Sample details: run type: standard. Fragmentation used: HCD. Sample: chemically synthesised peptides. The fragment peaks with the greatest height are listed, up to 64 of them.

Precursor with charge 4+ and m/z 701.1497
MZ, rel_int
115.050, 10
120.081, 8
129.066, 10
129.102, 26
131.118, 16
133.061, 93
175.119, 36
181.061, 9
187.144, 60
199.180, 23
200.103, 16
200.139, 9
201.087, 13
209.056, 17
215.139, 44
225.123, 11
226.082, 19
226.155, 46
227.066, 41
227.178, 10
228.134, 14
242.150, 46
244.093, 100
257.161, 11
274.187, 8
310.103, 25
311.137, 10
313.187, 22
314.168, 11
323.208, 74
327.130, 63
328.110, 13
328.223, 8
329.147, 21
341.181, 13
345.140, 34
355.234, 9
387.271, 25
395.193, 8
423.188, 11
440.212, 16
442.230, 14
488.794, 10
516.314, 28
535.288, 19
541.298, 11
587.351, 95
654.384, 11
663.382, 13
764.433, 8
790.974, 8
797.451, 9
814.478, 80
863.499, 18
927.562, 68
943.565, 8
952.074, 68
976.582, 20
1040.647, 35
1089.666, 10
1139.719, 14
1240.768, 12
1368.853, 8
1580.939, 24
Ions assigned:
175.119 → y1
187.144 → int TL-CO
199.180 → int LL-CO
200.103 → int QA
200.139 → int LN-CO
201.087 → int AE
215.139 → int TL
226.082 → b2-H2O
226.155 → int PK
227.066 → b2-NH3
227.178 → int LL
228.134 → int LN
242.150 → int LQ
244.093 → b2
257.161 → y2-NH3
274.187 → y2
311.137 → int QAE-H2O
313.187 → int LQA
323.208 → int PPK
327.130 → b3-H2O
328.223 → int TLL
329.147 → int QAE
341.181 → int KPD
345.140 → b3
355.234 → int LLQ
387.271 → y3
395.193 → int AEPP
440.212 → b4-H2O
442.230 → int LQAE
516.314 → y4
535.288 → int PPKPD
541.298 → int PDKTV
587.351 → y5
654.384 → int PDKTVI
663.382 → int PPKPDK
790.974 → y14²⁺
797.451 → y7-NH3
814.478 → y7
927.562 → y8
943.565 → y17-NH3²⁺
952.074 → y17²⁺
1040.647 → y9
1139.719 → y10
1240.768 → y11
1368.853 → y12
1580.939 → y14
Candidate: DQTLLQAEPPKPDKTVILNIAEIVR
ID confidence: high, 99%
Formula: C125H213N33O39 | Theoretical neutral mass: 2800.5698 Da | Mass error: -0.1 ppm | Observed mass: 2800.570 Da